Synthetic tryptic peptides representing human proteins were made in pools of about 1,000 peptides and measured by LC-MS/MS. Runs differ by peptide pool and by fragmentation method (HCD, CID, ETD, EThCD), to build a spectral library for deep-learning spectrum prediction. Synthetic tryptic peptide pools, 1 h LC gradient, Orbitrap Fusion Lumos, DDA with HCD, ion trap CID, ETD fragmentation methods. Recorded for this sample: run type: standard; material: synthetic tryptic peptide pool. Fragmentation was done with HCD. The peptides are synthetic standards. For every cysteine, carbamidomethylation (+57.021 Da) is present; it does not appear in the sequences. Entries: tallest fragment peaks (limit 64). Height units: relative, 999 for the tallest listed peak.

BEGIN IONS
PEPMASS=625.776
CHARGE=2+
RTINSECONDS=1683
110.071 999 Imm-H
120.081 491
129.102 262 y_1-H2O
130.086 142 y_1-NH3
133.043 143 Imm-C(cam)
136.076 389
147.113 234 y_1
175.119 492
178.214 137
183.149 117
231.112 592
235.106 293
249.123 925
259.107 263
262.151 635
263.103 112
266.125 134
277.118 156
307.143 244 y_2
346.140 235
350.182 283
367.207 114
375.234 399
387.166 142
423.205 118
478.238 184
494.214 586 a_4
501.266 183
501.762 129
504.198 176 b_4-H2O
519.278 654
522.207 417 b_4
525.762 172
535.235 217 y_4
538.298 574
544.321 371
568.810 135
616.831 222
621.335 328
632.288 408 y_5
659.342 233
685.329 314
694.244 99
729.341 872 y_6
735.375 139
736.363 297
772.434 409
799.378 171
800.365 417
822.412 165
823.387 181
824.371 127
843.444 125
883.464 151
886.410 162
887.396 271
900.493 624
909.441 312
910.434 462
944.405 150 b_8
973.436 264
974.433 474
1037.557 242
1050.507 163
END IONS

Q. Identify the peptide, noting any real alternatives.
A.
  (pyro)-QWSHPPPMCK - 0.95
Probable co-eluting peptide: EFSSNM(ox)YLSR, charge 2, m/z 625.28; its peaks: y_1 175.119, y_2 262.151, b_2 277.118, y_3 375.234, y_4 538.298, y_5 685.329, y_6 799.378, y_7 886.410, y_8 973.436